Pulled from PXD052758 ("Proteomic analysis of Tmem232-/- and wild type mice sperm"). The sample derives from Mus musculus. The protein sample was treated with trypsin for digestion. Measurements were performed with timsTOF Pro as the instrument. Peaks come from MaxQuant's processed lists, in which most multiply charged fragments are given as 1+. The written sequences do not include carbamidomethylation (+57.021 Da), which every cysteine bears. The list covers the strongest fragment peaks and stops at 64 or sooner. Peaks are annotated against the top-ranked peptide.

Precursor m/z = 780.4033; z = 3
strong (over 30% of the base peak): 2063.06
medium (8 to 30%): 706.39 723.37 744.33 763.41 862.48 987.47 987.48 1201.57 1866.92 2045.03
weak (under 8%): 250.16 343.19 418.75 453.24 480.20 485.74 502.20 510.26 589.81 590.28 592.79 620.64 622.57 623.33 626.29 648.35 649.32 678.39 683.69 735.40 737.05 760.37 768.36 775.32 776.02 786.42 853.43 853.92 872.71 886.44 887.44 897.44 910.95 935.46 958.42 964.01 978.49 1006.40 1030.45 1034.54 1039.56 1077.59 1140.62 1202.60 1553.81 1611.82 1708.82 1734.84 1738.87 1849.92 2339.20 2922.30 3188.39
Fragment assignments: {"2063.06": "y20", "723.37": "y7", "987.48": "y9", "1201.57": "y11", "2045.03": "y20-H2O", "1866.92": "y18", "1849.92": "y18-NH3", "2339.20": "precursor", "1738.87": "y17", "1553.81": "y15", "649.32": "y6-NH3", "886.44": "y8", "485.74": "y9-NH3(2+)", "592.79": "y11-NH3(2+)", "648.35": "y6-H2O", "786.42": "b7", "1039.56": "b10"}
Top hit: YIPVQQGPVGVN[Deamidated]VTYGGDHIPK
Confidence: 0.85
Mods: deamidation on N12
Calculated mass: 2338.1957 Da
Mass error: -3.3 ppm
Share of listed intensity explained: 57%
Cleavages seen: 9 of 21
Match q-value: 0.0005
From protein: Filamin-A (Flna, Q8BTM8)
Residues: 937-958
Species: Mus musculus
Order not shown by the fragments: Y1-I2, P3-V4, Q6-G7, P8-G10, N12-V13, G16-K22